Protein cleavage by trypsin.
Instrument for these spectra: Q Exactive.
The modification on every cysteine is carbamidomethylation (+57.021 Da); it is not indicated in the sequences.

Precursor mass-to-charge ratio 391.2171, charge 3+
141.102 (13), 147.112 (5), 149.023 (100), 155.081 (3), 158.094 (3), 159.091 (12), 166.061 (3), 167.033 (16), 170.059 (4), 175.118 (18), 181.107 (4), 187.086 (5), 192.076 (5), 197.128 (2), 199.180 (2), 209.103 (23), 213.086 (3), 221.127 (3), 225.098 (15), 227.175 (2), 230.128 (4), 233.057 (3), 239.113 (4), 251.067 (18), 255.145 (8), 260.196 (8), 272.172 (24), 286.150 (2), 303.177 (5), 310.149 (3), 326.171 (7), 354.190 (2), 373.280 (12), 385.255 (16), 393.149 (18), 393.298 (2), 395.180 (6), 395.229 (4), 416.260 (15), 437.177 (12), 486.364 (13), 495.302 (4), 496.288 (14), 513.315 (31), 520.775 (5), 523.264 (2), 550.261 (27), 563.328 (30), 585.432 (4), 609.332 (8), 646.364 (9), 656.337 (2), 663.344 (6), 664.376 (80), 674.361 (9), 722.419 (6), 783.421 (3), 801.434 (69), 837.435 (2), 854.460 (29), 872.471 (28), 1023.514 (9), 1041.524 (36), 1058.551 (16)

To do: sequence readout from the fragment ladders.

The precursor ion at m/z 391.2171 carries charge 3+, so its neutral mass is 1170.629 Da.

y-ion series, C-terminus onward, starting at 19.018 (water plus a proton):
y1 175.118: +156.100 = R
y2 303.177: +128.059 = Q
y3 416.260: +113.083 = L/I
y4 563.328: +147.068 = F
y5 664.376: +101.048 = T
y6 801.434: +137.058 = H
y7 872.471: +71.037 = A
y8 1058.551: +186.080 = W
Going from the last y ion to the whole peptide (MH+): 113.09 = L/I

The match is the peptide LWAHTFLQR. Its calculated mass is 1170.630 Da. Note that the steps do not separate L from I.

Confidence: 99%
Assignments:
664.376	y5
801.434	y6
1041.524	y8-NH3
563.328	y4
854.460	y7-H2O
872.471	y7
272.172	a2
209.103	internal AH
175.118	y1
1058.551	y8
416.260	y3
159.091	W immonium
646.364	y5-H2O
395.180	internal WAH
303.177	y2
520.775	y8-H2O^2
181.107	internal AH-CO
239.113	internal HT
158.094	y1-NH3
783.421	y6-H2O
310.149	internal AHT
286.150	y2-NH3